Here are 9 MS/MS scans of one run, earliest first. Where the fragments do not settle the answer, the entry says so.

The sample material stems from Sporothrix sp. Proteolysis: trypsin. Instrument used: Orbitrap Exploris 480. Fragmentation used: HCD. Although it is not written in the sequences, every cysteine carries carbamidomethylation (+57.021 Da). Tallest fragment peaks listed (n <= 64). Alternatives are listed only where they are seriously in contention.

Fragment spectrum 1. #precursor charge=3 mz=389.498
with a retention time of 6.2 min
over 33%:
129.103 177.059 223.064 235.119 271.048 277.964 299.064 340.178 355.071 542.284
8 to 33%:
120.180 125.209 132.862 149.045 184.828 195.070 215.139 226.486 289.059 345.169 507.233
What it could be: unassigned

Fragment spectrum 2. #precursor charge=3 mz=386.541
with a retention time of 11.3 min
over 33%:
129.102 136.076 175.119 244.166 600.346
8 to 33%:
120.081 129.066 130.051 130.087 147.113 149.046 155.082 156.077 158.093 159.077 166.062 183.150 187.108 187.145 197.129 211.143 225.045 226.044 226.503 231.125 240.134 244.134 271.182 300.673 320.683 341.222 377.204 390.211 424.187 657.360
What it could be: none found

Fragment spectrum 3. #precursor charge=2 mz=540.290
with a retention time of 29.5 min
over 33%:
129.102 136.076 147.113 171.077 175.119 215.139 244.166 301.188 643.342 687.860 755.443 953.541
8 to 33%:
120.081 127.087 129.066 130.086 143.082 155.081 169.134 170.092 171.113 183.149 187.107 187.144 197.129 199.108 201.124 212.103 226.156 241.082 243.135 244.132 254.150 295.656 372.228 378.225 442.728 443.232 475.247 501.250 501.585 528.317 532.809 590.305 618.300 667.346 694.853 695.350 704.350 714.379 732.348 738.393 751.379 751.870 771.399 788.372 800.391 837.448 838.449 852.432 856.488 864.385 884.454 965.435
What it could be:
- LEAVYQTGAK (0.60)
- something else (0.40)
Fragment matches: 129.102 (y(1)-H2O), 130.086 (y(1)-NH3), 136.076 (imm(Y)), 147.113 (y(1)), 201.124 (y(2)-NH3), 215.139 (a(2)), 243.135 (b(2)), 244.132 (y(5)-NH3++), 667.346 (y(6)), 837.448 (y(8))

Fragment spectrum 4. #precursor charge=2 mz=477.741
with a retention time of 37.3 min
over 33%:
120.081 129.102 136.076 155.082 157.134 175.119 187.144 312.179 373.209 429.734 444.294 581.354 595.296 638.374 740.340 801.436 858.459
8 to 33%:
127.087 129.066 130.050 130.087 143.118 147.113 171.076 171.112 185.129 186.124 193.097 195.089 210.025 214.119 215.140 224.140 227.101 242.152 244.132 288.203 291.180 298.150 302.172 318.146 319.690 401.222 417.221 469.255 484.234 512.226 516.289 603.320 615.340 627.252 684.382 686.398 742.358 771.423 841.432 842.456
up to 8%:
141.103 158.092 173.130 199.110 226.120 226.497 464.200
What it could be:
- TLLYCER (0.50)
- something else (0.50)
Fragment matches: 136.076 (imm(Y)), 158.092 (y(1)-NH3), 175.119 (y(1)), 187.144 (a(2)), 215.140 (b(2)), 464.200 (y(3)), 627.252 (y(4)), 740.340 (y(5))

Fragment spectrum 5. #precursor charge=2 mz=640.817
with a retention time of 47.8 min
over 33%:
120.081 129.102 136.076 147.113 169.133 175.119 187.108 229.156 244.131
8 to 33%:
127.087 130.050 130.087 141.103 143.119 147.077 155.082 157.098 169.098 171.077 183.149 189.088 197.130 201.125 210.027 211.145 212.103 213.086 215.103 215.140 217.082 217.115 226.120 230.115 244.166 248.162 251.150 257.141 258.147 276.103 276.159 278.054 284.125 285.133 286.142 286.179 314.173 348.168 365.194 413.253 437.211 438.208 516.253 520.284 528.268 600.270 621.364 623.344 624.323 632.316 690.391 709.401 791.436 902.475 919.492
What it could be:
- DVM[+15.9949]QTGIMLEK (0.95)
Elemental formula: C53H93N13O19S2
Theoretical neutral mass: 1279.6152 Da
Fragment matches: 129.102 (y(1)-H2O), 130.087 (y(1)-NH3), 147.113 (y(1)), 187.108 (a(2)), 215.103 (b(2)), 258.147 (y(2)-H2O), 276.159 (y(2)), 520.284 (y(4)), 690.391 (y(6)), 791.436 (y(7)), 902.475 (y(8)-NH3), 919.492 (y(8))

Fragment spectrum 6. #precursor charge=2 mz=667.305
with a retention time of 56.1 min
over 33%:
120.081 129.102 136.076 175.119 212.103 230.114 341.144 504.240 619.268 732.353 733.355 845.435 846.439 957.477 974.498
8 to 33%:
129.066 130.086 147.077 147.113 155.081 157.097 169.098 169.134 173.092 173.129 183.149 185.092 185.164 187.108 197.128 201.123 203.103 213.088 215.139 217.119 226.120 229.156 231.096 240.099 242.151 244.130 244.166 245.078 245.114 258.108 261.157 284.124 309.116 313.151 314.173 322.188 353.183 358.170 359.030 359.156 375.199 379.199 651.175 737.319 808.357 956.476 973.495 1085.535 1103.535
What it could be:
- [-17.0265]-QLATEAGNEDFR (0.55)
- something else (0.45)
Fragment matches: 120.081 (imm(F)), 175.119 (y(1)), 197.128 (a(2)), 322.188 (y(2)), 379.199 (b(4)-H2O), 737.319 (y(6)), 808.357 (y(7))
Probable co-eluting peptide: GATEQLLDEAER, charge 2, m/z 666.33; its peaks: 129.066 (b(2)), 230.114 (b(3)), 359.156 (b(4)), 375.199 (y(3)), 504.240 (y(4)), 619.268 (y(5)), 732.353 (y(6)), 845.435 (y(7)), 973.495 (y(8))

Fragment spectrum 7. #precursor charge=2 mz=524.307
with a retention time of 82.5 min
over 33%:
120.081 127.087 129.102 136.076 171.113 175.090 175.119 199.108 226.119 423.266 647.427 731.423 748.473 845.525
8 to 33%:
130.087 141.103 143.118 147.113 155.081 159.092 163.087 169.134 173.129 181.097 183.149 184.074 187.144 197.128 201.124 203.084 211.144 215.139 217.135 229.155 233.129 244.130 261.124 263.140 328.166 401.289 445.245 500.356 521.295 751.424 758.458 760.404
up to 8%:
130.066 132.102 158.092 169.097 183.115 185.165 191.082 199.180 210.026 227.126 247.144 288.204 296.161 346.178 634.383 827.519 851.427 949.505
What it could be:
- AMPTFVILR (0.99)
Elemental formula: C49H82N12O11S
Theoretical neutral mass: 1046.5947 Da
Fragment matches: 120.081 (imm(F)), 158.092 (y(1)-NH3), 171.113 (internal PT-CO), 175.090 (a(2)), 175.119 (y(1)), 181.097 (internal PT-H2O), 199.108 (internal PT), 203.084 (b(2)), 247.144 (internal FV), 288.204 (y(2)), 328.166 (internal PTF-H2O), 346.178 (internal PTF), 401.289 (y(3)), 423.266 (y(7)++), 445.245 (internal PTFV), 500.356 (y(4)), 647.427 (y(5)), 748.473 (y(6)), 760.404 (b(7)), 827.519 (y(7)-H2O), 845.525 (y(7))

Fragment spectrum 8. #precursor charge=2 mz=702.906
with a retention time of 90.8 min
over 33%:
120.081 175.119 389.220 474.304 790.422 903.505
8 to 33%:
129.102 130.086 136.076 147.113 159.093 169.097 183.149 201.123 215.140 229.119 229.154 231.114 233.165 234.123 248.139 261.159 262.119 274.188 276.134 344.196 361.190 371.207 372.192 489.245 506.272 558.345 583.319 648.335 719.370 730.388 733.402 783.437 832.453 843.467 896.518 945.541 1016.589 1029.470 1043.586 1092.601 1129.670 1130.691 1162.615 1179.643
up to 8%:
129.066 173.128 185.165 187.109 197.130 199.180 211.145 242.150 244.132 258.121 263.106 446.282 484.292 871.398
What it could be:
- QFLLLGGAVPAYR (0.99)
Elemental formula: C67H105N17O16
Theoretical neutral mass: 1403.7925 Da
Source protein: alpha-1,2-Mannosidase (SEUCBS140593_006257, A0ABP0C3E0)
Fragment matches: 120.081 (imm(F)), 129.066 (internal GA), 136.076 (imm(Y)), 169.097 (internal PA), 175.119 (y(1)), 197.130 (internal VP), 233.165 (internal FL-CO), 248.139 (a(2)), 258.121 (b(2)-H2O), 261.159 (internal FL), 276.134 (b(2)), 371.207 (b(3)-H2O), 372.192 (b(3)-NH3), 389.220 (b(3)), 484.292 (b(4)-H2O), 489.245 (y(4)-NH3), 506.272 (y(4)), 733.402 (y(7)), 783.437 (b(8)-NH3), 790.422 (y(8)), 903.505 (y(9)), 1016.589 (y(10)), 1129.670 (y(11))

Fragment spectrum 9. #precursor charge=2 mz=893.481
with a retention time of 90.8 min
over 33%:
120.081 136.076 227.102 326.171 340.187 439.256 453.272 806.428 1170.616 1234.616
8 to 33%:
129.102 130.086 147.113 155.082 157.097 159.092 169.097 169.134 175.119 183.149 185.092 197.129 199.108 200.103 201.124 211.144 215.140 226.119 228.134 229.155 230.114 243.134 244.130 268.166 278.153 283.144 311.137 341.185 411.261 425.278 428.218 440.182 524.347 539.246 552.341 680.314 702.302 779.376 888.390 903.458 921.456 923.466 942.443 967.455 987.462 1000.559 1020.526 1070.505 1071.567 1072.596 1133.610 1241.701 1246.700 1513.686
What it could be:
- VPELIPAVSEAM[+15.9949]WVTK (0.80)
- something else (0.20)
Fragment matches: 129.102 (y(1)-H2O), 130.086 (y(1)-NH3), 147.113 (y(1)), 159.092 (imm(W)), 169.134 (a(2)), 197.129 (b(2)), 268.166 (internal PAV), 326.171 (b(3)), 340.187 (internal PEL), 411.261 (a(4)), 439.256 (b(4)), 453.272 (internal PELI), 524.347 (a(5)), 552.341 (b(5)), 903.458 (y(8)-CH4SO), 967.455 (y(8)), 1170.616 (y(11)-CH4SO), 1234.616 (y(11))